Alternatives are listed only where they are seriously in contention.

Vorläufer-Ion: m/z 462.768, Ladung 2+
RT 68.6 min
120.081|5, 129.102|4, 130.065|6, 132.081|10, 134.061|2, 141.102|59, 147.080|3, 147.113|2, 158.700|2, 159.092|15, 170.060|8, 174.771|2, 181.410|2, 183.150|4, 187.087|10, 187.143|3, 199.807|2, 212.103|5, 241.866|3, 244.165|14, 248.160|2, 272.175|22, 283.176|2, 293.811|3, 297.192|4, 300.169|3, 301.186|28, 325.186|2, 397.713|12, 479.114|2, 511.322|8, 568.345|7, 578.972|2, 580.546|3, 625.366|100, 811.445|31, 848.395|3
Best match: LWGGPIGPK - 99%
Molecular formula: C45H69N11O10 | Calculated monoisotopic mass: 923.5229 Da | Explained intensity: 64% | Cleavages seen: 7 of 8 | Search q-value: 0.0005 | Source protein: Uncharacterized protein (AXG93_3218s1300, A0A176WH55) | Observed mass: 923.521 Da | Order not fixed by the main ion series: P5-I6
What each peak is: {"147.113": "y1", "244.165": "y2", "301.186": "y3", "511.322": "y5", "568.345": "y6", "625.366": "y7", "811.445": "y8", "300.169": "b2", "129.102": "y1-H2O", "283.176": "y3-H2O", "397.713": "y8-NH3^2", "272.175": "a2", "212.103": "GGP internal", "325.186": "GGPI internal", "159.092": "imm(W)"}

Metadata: Species: Marchantia polymorpha. Proteolysis was carried out with trypsin. Acquisition: HCD on Orbitrap Exploris 480.